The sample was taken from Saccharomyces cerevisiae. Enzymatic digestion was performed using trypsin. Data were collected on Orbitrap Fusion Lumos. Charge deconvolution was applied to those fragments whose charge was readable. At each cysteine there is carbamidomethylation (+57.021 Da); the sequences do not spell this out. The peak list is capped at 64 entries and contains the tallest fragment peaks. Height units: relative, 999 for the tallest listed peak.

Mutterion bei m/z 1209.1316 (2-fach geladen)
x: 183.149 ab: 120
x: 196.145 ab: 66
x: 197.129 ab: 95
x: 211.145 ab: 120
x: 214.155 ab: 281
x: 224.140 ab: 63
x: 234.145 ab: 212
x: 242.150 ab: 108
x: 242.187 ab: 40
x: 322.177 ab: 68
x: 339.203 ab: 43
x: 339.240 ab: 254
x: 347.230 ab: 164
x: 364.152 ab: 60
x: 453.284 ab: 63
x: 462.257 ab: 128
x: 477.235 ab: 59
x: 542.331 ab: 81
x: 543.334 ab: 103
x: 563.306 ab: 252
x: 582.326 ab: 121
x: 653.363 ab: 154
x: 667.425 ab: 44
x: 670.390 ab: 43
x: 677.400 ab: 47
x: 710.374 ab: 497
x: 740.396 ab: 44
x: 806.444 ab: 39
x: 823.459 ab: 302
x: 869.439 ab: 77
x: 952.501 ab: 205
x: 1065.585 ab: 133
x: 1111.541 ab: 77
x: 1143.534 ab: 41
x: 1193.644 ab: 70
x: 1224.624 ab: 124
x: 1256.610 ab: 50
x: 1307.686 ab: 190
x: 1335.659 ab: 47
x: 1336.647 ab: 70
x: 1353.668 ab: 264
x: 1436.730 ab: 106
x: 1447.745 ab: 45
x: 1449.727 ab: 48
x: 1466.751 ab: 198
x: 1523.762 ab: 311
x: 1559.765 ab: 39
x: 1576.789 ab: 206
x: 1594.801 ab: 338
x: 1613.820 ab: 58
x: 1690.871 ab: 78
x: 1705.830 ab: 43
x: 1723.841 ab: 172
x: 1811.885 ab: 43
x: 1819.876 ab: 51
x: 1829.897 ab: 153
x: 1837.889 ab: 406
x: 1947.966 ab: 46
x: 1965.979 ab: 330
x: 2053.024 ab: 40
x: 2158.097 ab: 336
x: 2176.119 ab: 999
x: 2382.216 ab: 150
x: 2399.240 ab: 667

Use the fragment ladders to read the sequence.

The precursor at m/z 1209.1316 with charge 2+ has a neutral mass of 2416.249 Da.

y ions: C-terminus first, starting mass water plus a proton (19.018):
y2 234.145: +215.127 = maybe K + S; order not shown
y3 347.230: +113.085 = L/I
y4 462.257: +115.027 = D
y5 563.306: +101.049 = T
y6 710.374: +147.068 = F
y8 952.501: +242.127 = maybe E + L/I, or K + N; order not shown
y9 1065.585: +113.084 = L/I
y10 1193.644: +128.059 = Q
y11 1307.686: +114.042 = N
y12 1436.730: +129.044 = E
y13 1523.762: +87.032 = S
y15 1723.841: +200.079 = maybe A + E; order not shown
y16 1837.889: +114.048 = N
y17 1965.979: +128.090 = K
y19 2176.119: +210.140 = maybe L/I + P; order not shown
The gap from the last y ion to the whole peptide (MH+) is 241.14, which corresponds to maybe L/I + Q; order not shown

b series | from N-terminus | start H+ (1.007):
b2 242.150: +241.143 = maybe L/I + Q; order not shown
b3 339.203: +97.053 = P
b? 1224.624: +885.421 = an unassigned stretch
b? 1594.801: +370.177 = an unassigned stretch

Across the two ladders, b 339.203 to the complement of y 1965.979: 113.08 = L/I
Across the two ladders, b 1594.801 to the complement of y 952.501: 129.04 = E
Across the two ladders, b 1594.801 to the complement of y 710.374: 113.09 = L/I

These steps get as far as (241.143 Da)PLKN(200.079 Da)SENQLELFTDL(215.127 Da), leaving the gaps open. L is written for L/I.

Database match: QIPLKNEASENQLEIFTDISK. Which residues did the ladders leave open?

The gap of 241.143 is QI, calculated 241.143.
The gap of 200.079 is EA, calculated 200.080.
The gap of 215.127 is SK, calculated 215.127.
Total: 2416.249 Da calculated, 2416.249 Da from the precursor.

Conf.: firm, 99%
Ion assignments:
2176.119: y(19)
710.374: y(6)
1837.889: y(16)
1594.801: b(14)
2158.097: y(19)-H2O
1965.979: y(17)
1523.762: y(13)
214.155: a(2)
339.240: int PLK
563.306: y(5)
234.145: y(2)
1576.789: b(14)-H2O
952.501: y(8)
1307.686: y(11)
1723.841: y(15)
347.230: y(3)
653.363: int PLKNEA
1065.585: y(9)
462.257: y(4)
1224.624: b(11)
582.326: int PLKNE
183.149: int IP-CO
211.145: int IP
242.150: b(2)
1436.730: y(12)
1690.871: b(15)-NH3
1193.644: y(10)
322.177: b(3)-NH3
224.140: b(2)-H2O
453.284: int PLKN
364.152: int FTD
477.235: int IFTD
1819.876: y(16)-H2O
677.400: b(6)-NH3
1335.659: b(12)-NH3
1947.966: y(17)-H2O
1447.745: b(13)-H2O
339.203: b(3)
1705.830: y(15)-H2O
2053.024: b(18)-H2O
242.187: int LK
806.444: b(7)-NH3